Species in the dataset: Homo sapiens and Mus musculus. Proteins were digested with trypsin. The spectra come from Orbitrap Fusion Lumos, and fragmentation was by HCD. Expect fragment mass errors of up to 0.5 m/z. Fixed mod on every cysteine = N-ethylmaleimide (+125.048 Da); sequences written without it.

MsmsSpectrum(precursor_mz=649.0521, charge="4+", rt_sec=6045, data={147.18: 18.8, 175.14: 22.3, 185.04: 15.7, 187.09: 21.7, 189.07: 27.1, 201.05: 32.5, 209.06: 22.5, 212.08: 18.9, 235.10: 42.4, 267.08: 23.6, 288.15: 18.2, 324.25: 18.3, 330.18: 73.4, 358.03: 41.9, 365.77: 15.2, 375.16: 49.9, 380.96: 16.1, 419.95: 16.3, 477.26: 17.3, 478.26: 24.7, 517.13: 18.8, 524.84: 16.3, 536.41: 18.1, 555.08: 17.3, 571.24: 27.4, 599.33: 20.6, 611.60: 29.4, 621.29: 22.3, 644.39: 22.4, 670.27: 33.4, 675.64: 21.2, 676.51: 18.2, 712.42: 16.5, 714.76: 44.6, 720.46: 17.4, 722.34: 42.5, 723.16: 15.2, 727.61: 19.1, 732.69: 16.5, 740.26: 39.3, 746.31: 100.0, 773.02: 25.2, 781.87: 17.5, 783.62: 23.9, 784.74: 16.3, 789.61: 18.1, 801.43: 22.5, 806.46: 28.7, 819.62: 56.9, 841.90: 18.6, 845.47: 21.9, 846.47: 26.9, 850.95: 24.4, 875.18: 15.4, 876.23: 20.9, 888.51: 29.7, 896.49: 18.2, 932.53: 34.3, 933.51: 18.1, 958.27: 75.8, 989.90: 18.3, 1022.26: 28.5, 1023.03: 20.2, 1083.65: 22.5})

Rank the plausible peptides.
CEAFGWHAIIVDGHSVEELCK
Certainty: 99%

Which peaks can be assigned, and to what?
y1+ (147.18), y2+ (375.16), y5+ (746.31), y6+ (845.47), y7+ (932.53), y10++ (621.29), y12++ (727.61), y14++ (819.62), y18+++ (722.34), b2+ (358.03), b15++ (875.18), y4-H2O+ (599.33), a1+ (201.05), a2+ (330.18), y7+ M+1 (933.51)

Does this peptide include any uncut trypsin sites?
None.